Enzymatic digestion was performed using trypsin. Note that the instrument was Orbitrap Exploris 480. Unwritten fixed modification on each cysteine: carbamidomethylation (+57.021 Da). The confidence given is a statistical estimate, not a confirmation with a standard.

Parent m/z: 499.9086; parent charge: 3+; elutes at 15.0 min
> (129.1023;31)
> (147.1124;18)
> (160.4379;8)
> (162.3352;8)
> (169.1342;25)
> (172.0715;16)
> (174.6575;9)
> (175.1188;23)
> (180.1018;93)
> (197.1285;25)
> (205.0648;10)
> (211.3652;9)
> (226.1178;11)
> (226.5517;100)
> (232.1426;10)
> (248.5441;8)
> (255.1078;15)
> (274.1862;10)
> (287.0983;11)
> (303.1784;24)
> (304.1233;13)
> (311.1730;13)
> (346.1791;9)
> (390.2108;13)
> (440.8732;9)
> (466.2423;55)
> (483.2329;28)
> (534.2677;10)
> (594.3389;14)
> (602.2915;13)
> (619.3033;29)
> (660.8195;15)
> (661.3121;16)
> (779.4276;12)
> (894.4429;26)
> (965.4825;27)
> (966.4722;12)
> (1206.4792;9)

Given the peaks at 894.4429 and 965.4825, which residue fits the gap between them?
The difference is 71.0396, which corresponds to alanine (A), residue mass 71.0371.

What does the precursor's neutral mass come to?
Mass (neutral) 1496.704 Da, computed as (m/z − 1.00728) × 3.

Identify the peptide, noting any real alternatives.
1. IM(ox)GNTADANKYAGR (0.99)

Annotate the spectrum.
[(175.1188, "y1"), (232.1426, "y2"), (303.1784, "y3"), (466.2423, "y4"), (594.3389, "y5"), (779.4276, "y7"), (390.2108, "y7(2+)"), (894.4429, "y8"), (965.4825, "y9"), (619.3033, "y12(2+)"), (346.1791, "y6-NH3(2+)"), (197.1285, "b2-CH4SO")]

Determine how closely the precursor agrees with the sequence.
Theory gives m/z 499.9087; the error is then -0.1 ppm.

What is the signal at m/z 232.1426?
m/z 232.1426 is assigned as y2, that is, the last 2 residues (GR), charge 1+.

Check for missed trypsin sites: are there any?
1 missed, following K10.

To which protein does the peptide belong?
Glycoside hydrolase family 92 protein (FOMPIDRAFT_62080, S8F5G2, Fomitopsis schrenkii), residues 507 to 520.